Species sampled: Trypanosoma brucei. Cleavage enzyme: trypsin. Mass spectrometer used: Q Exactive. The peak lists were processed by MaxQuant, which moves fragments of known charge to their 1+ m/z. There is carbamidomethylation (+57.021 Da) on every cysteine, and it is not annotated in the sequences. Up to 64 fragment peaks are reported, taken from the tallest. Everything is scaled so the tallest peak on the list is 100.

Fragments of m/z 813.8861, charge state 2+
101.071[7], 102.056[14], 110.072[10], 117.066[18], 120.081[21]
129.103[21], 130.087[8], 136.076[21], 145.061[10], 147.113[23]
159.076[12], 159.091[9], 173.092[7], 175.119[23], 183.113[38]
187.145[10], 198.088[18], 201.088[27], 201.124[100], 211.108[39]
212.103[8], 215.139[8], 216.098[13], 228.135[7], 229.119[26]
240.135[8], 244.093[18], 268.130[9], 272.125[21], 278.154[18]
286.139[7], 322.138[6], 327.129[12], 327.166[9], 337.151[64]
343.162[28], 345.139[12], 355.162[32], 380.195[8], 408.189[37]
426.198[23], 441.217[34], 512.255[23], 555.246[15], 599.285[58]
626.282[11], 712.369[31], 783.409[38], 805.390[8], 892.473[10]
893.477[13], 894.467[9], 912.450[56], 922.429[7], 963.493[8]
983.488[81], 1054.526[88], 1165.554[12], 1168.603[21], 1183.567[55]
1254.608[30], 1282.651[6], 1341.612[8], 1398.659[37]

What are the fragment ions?
102.056 [a1], 117.066 [internal GS-CO], 129.103 [y1-H2O], 130.087 [y1-NH3], 136.076 [imm(Y)], 145.061 [internal GS], 147.113 [y1], 159.076 [internal SA], 173.092 [internal AE-CO], 198.088 [internal GSA-H2O], 201.088 [internal AE], 201.124 [a2], 211.108 [b2-H2O], 216.098 [internal GSA], 229.119 [b2], 268.130 [b3-H2O], 272.125 [internal AEA], 278.154 [y2], 286.139 [b3], 322.138 [internal SAY], 343.162 [internal AEAA], 345.139 [internal GSAE], 355.162 [b4-H2O], 426.198 [b5-H2O], 441.217 [y3], 512.255 [y4], 555.246 [b6-H2O], 599.285 [y5], 626.282 [b7-H2O], 712.369 [y6], 783.409 [y7], 912.450 [y8], 983.488 [y9], 1054.526 [y10], 1165.554 [y11-H2O], 1183.567 [y11], 1254.608 [y12], 1398.659 [y14]

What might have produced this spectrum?
  EVGSAEAAEALSAYMK	99%

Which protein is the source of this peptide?
Soluble N-ethylmaleimide sensitive factor (NSF) attachment protein, putative (TB927.1.3110, Q4GYR2), residues 205 to 220.